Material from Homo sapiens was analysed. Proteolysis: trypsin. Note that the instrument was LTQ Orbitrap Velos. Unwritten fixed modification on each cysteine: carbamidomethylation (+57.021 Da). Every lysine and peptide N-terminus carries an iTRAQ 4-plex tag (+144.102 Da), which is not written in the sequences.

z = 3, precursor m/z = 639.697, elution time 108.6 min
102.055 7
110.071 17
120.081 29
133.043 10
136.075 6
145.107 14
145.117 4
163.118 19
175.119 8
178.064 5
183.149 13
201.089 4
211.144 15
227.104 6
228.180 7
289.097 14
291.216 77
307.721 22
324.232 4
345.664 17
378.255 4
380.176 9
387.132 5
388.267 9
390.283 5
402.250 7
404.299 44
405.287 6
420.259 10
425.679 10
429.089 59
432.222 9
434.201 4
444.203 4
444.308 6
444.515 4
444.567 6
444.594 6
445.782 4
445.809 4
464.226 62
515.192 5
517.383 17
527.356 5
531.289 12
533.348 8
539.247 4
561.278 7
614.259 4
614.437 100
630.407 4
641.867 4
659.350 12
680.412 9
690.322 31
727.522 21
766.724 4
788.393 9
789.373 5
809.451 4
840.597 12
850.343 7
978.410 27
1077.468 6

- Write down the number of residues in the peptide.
  It contains 14 residues.

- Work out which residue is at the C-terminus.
  The residue is lysine (K).

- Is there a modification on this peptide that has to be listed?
  Modifications to report: none.

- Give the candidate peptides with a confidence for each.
  FGDPECQVILPLLK [0.99]

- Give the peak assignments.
  102.055 -> immonium E | 120.081 -> immonium F | 133.043 -> immonium C(cam) | 145.107 -> cleaved tag | 183.149 -> internal LP-CO | 211.144 -> internal LP | 227.104 -> internal PE | 289.097 -> internal CQ | 291.216 -> y1 | 307.721 -> y4++ | 324.232 -> internal ILP | 387.132 -> internal PEC | 404.299 -> y2 | 464.226 -> b3 | 515.192 -> internal PECQ | 517.383 -> y3 | 561.278 -> b4 | 614.259 -> internal PECQV | 614.437 -> y4 | 690.322 -> b5 | 727.522 -> y5 | 840.597 -> y6 | 978.410 -> b7